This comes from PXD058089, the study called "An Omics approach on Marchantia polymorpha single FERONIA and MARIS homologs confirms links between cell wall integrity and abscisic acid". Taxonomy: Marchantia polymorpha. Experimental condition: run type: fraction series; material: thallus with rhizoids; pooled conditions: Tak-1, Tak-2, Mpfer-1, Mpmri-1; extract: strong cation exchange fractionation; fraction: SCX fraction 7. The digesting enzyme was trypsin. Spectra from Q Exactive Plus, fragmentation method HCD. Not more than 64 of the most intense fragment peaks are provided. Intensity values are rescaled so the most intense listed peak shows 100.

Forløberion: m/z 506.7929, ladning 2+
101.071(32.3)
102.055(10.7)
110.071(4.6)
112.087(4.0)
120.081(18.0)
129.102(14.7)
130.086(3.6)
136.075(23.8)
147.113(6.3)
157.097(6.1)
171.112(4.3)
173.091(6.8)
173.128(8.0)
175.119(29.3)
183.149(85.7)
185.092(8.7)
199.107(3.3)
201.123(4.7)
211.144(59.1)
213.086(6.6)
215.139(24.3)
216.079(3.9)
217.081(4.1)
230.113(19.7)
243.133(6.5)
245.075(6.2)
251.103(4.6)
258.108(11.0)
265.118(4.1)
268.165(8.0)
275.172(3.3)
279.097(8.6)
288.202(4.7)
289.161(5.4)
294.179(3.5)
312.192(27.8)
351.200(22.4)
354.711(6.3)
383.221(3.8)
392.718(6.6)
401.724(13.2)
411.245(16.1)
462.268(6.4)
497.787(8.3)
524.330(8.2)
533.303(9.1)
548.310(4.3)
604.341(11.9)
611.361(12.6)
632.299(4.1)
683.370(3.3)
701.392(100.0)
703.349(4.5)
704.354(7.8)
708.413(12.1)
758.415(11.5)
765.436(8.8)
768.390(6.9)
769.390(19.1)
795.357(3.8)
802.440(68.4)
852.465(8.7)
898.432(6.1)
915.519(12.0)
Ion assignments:
imm R-NH3 112.09
int TP-CO 171.11
int SL-CO 173.13
y1 175.12
a2 183.15
int TP 199.11
int SL 201.12
b2 211.14
int IT 215.14
int AAS 230.11
y2 288.20
b3-H2O 294.18
b3 312.19
y7++ 351.20
y8-H2O++ 392.72
y8++ 401.72
y4 462.27
p-H2O++ 497.79
y5 533.30
y6 604.34
y7 701.39
y8 802.44
y9 915.52
First choice: PITPAASSLR
Confidence: 0.99
Modifications: none; Matched intensity: 60%; Bond coverage: 8 of 9; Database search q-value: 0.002; Precursor neutral mass: 1011.571 Da